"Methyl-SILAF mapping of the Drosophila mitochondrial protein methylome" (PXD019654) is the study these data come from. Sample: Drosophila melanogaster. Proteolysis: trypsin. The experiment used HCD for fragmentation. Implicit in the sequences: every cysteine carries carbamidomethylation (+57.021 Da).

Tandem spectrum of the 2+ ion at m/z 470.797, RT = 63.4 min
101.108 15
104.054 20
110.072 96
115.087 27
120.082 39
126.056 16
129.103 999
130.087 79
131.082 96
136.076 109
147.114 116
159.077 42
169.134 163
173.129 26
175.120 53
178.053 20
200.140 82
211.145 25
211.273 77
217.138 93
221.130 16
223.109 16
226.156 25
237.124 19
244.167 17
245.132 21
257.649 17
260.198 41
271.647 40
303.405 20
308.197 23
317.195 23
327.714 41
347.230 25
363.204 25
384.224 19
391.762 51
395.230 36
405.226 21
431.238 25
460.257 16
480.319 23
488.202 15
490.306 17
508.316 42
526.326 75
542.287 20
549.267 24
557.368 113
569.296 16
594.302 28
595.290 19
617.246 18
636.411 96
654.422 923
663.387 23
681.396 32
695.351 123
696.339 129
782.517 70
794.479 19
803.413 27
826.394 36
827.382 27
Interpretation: SAKPPLSLK, 0.99
PTMs: none
Formula: C43H77N11O12
Intensity explained: 62%
Bonds covered: 6 of 8
Measured neutral mass: 939.579 Da
Cleavage: one end was not made by the enzyme
Order taken from the database: S1-A2, P5-L6
Annotation: immonium K (101.108); y1-H2O (129.103); y1-NH3 (130.087); a2 (131.082); y1 (147.114); b2 (159.077); y2 (260.198); internal PPL (308.197); y6++ (327.714); y3 (347.230); b4 (384.224); y7++ (391.762); internal PPLS (395.230); internal PPLSL (508.316); y5 (557.368); y6-H2O (636.411); y6 (654.422); b7-H2O (663.387); b7 (681.396); y7 (782.517); b8 (794.479)